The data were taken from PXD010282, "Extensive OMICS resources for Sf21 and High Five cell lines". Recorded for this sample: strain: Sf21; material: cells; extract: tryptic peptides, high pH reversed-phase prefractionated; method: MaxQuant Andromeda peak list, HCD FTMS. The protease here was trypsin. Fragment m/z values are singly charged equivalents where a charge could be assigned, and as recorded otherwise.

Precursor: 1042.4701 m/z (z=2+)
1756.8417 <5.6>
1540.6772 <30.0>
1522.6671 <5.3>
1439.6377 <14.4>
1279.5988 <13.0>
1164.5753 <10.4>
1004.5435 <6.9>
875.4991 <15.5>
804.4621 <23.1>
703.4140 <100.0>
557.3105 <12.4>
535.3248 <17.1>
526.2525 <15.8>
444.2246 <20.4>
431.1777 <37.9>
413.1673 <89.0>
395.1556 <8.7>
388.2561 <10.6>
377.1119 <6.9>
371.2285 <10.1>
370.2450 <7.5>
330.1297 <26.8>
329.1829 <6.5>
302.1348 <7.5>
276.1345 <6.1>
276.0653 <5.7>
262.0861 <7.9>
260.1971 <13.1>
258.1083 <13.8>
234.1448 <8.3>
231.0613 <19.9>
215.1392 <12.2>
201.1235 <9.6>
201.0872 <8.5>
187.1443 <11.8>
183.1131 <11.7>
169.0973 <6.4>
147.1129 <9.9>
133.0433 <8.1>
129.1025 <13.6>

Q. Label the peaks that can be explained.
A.
147.1129,y(1)
260.1971,y(2)
388.2561,y(3)
535.3248,y(4)
703.4140,y(6)
804.4621,y(7)
875.4991,y(8)
1004.5435,y(9)
1164.5753,y(10)
1279.5988,y(11)
1439.6377,y(12)
1540.6772,y(13)
231.0613,b(2)
330.1297,b(3)
431.1777,b(4)
129.1025,y(1)-H2O
370.2450,y(3)-H2O
371.2285,y(3)-NH3
1522.6671,y(13)-H2O
413.1673,b(4)-H2O
526.2525,b(5)-H2O
302.1348,a(3)
169.0973,int PA
183.1131,int VT-H2O
187.1443,int TI-CO
201.0872,int EA
201.1235,int VT
215.1392,int TI
262.0861,int TC(+57.02)
276.0653,int C(+57.02)D
276.1345,int FQ
377.1119,int TC(+57.02)D
444.2246,int PAFQ
557.3105,int PAFQL
133.0433,immonium C(cam)

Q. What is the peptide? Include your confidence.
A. DDVTITC(+57.02)DC(+57.02)EATPAFQLK, 99%